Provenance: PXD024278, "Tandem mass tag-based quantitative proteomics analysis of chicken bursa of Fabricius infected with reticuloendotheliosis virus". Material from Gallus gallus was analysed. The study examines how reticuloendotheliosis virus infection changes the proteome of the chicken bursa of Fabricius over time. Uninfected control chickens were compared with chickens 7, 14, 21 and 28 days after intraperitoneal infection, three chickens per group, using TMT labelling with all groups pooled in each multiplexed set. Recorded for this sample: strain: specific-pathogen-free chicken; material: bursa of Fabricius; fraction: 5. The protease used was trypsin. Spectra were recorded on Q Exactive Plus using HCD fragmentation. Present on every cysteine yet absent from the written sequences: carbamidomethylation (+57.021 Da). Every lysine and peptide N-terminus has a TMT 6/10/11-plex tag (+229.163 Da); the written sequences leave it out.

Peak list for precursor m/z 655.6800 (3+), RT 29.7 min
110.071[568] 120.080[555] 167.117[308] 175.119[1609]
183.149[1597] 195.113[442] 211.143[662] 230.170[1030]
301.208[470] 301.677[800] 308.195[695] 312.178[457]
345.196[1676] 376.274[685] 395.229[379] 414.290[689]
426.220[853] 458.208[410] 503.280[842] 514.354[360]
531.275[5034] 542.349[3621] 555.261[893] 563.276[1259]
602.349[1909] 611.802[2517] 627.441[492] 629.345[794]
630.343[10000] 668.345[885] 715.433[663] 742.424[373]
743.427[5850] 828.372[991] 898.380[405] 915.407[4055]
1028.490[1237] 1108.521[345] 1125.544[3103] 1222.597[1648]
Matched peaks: {"y1": 175.119, "y2": 312.178, "y3": 426.220, "y4": 555.261, "y5": 668.345, "y6": 828.372, "y7": 915.407, "y7(2+)": 458.208, "y8": 1028.490, "y9": 1125.544, "y9(2+)": 563.276, "y10": 1222.597, "y10(2+)": 611.802, "b1": 345.196, "b2": 531.275, "b3": 630.343, "b4": 743.427, "y7-NH3": 898.380, "y9-NH3": 1108.521, "a2": 503.280, "a3": 602.349, "a4": 715.433, "int PP-CO": 167.117, "int IP-CO": 183.149, "int PP": 195.113, "int IP": 211.143, "int IPP": 308.195, "int PPIS": 395.229, "H immonium": 110.071, "cleaved tag": 230.170}
Likeliest peptide: DWVIPPISCLENHR 99%
Modified residues: only the fixed ones | Chemical formula: C85[13C]4H138N23[15N]O24S | Theoretical neutral mass: 1964.0141 Da | Intensity explained: 86% | Bond coverage: 13 of 13 | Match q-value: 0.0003 | Taxon: Gallus gallus | Measured neutral mass: 1964.018 Da